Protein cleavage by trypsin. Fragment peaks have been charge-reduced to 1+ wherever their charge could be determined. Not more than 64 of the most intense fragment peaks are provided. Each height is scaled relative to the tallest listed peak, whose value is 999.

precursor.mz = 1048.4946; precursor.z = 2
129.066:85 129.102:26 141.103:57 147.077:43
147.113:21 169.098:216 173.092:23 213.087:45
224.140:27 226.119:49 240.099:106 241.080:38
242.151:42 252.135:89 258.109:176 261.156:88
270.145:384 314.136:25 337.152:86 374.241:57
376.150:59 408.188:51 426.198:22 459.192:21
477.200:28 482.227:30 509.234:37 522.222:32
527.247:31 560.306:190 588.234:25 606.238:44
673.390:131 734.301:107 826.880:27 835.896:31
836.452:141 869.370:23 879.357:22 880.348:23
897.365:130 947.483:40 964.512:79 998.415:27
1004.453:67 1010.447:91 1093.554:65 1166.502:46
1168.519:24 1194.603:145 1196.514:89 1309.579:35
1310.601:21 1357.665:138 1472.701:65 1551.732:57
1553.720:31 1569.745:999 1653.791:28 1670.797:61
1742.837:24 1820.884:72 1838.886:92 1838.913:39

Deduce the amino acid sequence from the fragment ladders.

The neutral mass of the precursor (m/z 1048.4946, 2+) is 2094.975 Da.

With water plus a proton (19.018) as the starting point, the y ladder from the C-terminus reads:
y1 147.113: +128.095 = K
y2 261.156: +114.043 = N
y3 374.241: +113.085 = L/I
y(n) 560.306: +186.065 = a gap, perhaps W, or A + D, or E + G
y(n) 673.390: +113.084 = L/I
y(n) 836.452: +163.062 = Y
y(n) 964.512: +128.060 = Q
y(n) 1093.554: +129.042 = E
y(n) 1194.603: +101.049 = T
y(n) 1357.665: +163.062 = Y
y(n) 1472.701: +115.036 = D
y(n) 1569.745: +97.044 = P
y(n) 1670.797: +101.052 = T
y(n) 1838.886: +168.089 = a gap, perhaps A + P
Last y ion to MH+: 257.10 = a gap, perhaps C(+57.02) + P, or E + Q

b fragments, read from the N-terminus, starting with one proton (1.007):
b2 258.109: +257.102 = a gap, perhaps A + W, or C(+57.02) + P, or E + Q
b4 426.198: +168.089 = a gap, perhaps A + P
b5 527.247: +101.049 = T

That gives (257.102 Da)(168.089 Da)TPDYTEQYL(186.065 Da)LNK; these steps do not settle the rest. Each L may be isoleucine.

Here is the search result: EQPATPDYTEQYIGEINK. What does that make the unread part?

EQ weighs 257.101, for the gap of 257.102.
PA weighs 168.090, for the gap of 168.089.
GE weighs 186.064, for the gap of 186.065.
Whole peptide: calculated 2094.975 Da, measured 2094.975.

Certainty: almost certain
Fragment ions:
ion	m/z
y1-H2O+	129.102
internal-PA-CO	141.103
y1+	147.113
internal-PA	169.098
internal-AT	173.092
internal-PD	213.087
internal-QP	226.119
b2-H2O+	240.099
b2-NH3+	241.080
internal-PAT-H2O	252.135
b2+	258.109
y2+	261.156
internal-PAT	270.145
internal-TPD	314.136
b3-H2O+	337.152
y3+	374.241
internal-PDY	376.150
b4-H2O+	408.188
b4+	426.198
internal-TPDY	477.200
internal-PATPD	482.227
b5-H2O+	509.234
internal-YTEQ	522.222
b5+	527.247
y5+	560.306
internal-PDYTE	606.238
y6+	673.390
internal-PDYTEQ	734.301
y14++	835.896
y7+	836.452
y8-NH3+	947.483
y8+	964.512
y9+	1093.554
y10+	1194.603
y11+	1357.665
y12+	1472.701
y13-H2O+	1551.732
y13+	1569.745
y14+	1670.797
y16-H2O+	1820.884
y16+	1838.886